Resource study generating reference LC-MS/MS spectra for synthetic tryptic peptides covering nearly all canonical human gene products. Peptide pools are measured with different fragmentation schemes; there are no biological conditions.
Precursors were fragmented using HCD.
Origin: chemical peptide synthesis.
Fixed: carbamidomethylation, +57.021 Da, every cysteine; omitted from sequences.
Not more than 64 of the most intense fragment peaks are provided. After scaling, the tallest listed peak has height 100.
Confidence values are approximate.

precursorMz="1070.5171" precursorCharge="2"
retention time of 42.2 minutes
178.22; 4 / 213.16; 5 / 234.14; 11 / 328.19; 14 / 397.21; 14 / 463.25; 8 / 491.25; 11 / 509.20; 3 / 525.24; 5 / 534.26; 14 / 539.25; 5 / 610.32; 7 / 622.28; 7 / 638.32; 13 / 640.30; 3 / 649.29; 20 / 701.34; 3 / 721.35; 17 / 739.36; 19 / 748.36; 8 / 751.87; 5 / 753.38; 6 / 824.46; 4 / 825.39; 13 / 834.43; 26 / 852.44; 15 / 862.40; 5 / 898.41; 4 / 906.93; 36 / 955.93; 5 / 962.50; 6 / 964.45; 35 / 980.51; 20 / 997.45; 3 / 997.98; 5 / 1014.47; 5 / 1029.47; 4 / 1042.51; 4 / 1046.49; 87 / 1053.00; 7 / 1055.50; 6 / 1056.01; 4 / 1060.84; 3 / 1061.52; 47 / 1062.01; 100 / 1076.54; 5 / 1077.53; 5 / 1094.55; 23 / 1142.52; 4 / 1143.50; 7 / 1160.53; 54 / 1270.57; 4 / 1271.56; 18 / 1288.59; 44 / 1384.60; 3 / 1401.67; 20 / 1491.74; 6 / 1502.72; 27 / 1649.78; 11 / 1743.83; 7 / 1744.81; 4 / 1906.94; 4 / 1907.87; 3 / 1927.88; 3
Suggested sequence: IVDYFTIQNPSNVDHYSK
How sure: 0.99
Mods: none; Calculated monoisotopic mass: 2139.0273 Da; Cleavages seen: 15 of 17
Annotation: 234.14 (y(2)), 397.21 (y(3)), 534.26 (y(4)), 649.29 (y(5)), 748.36 (y(6)), 862.40 (y(7)), 1046.49 (y(9)), 1160.53 (y(10)), 1288.59 (y(11)), 1401.67 (y(12)), 701.34 (y(12)^2+), 1502.72 (y(13)), 751.87 (y(13)^2+), 1649.78 (y(14)), 825.39 (y(14)^2+), 906.93 (y(15)^2+), 1927.88 (y(16)), 964.45 (y(16)^2+), 213.16 (b(2)), 328.19 (b(3)), 491.25 (b(4)), 638.32 (b(5)), 739.36 (b(6)), 852.44 (b(7)), 980.51 (b(8)), 1094.55 (b(9)), 1491.74 (b(13)), 1743.83 (b(15)), 997.45 (b(17)^2+), 1029.47 (y(9)-17), 1142.52 (y(10)-18), 1143.50 (y(10)-17), 1270.57 (y(11)-18), 1271.56 (y(11)-17), 898.41 (y(15)-17^2+), 955.93 (y(16)-17^2+), 721.35 (b(6)-18), 834.43 (b(7)-18), 962.50 (b(8)-18), 1076.54 (b(9)-18), 1077.53 (b(9)-17), 463.25 (a(4)), 610.32 (a(5)), 1061.52 (precursor-18^2+), 1062.01 (precursor-17^2+)